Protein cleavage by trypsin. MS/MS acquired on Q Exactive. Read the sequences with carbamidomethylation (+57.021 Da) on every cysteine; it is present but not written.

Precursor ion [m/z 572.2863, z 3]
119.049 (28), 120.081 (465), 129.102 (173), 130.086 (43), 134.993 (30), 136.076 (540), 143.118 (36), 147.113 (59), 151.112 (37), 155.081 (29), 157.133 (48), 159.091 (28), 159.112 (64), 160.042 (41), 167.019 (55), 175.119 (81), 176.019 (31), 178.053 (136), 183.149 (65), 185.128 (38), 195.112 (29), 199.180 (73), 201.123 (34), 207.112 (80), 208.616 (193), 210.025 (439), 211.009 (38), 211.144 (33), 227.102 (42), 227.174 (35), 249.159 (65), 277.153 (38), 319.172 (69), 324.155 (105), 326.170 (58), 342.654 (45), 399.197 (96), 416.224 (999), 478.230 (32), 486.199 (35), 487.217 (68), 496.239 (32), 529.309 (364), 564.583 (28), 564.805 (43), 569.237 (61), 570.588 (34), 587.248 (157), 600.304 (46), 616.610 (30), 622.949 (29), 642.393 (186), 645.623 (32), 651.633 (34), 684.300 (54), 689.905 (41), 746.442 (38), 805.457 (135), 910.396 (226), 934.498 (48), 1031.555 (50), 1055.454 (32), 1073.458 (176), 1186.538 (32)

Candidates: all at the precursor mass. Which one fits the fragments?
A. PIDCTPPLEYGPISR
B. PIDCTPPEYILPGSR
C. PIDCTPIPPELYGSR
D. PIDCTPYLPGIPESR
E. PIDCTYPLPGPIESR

B fits best.

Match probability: 99%
Peaks accounted for:
y4: 416.224
imm Y: 136.076
y5: 529.309
b8: 910.396
y4++: 208.616
y6: 642.393
b9: 1073.458
b5: 587.248
y7: 805.457
int PPE: 324.155
y4-NH3: 399.197
y1: 175.119
int IL-CO: 199.180
y3: 319.172
int PPEY: 487.217
a2: 183.149
int YI-CO: 249.159
b5-H2O: 569.237
b3: 326.170
b6: 684.300
y9: 1031.555
y8: 934.498
int PPEYI: 600.304
y10++: 564.805
int PE: 227.102
int YI: 277.153
int IL: 227.174
b4: 486.199
b2: 211.144
b9-H2O: 1055.454
b10: 1186.538
int PG: 155.081
int PP: 195.112